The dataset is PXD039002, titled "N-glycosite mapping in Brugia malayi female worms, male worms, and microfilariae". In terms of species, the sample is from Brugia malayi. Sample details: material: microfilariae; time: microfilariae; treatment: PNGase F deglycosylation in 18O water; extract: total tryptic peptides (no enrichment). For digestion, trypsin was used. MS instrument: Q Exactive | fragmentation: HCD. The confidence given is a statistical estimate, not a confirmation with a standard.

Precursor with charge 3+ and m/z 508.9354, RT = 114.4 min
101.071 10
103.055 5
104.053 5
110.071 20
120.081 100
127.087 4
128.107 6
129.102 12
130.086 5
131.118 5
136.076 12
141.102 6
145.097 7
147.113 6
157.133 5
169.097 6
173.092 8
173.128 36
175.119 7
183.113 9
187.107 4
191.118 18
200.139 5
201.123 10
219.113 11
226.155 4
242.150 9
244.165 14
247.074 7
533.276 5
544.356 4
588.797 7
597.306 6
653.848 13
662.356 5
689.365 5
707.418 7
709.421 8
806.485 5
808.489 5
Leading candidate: FAIQVDVSHFHPK (0.99)
Mods: none
Calculated monoisotopic mass: 1523.7885 Da
Precursor error: -2.7 ppm
Share of listed intensity explained: 60%
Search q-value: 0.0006
Observed mass: 1523.784 Da
Order taken from the database: V5-F10
Ion assignments:
101.07 immonium Q
110.07 immonium H
120.08 immonium F
129.10 y1-H2O
130.09 y1-NH3
147.11 y1
169.10 internal-VS-H2O
187.11 internal-VS
191.12 y3++
219.11 b2
226.16 y2-H2O
242.15 internal-IQ
244.17 y2
533.28 y9++
588.80 y10-NH3++
597.31 y10++
653.85 y11++
689.37 y12++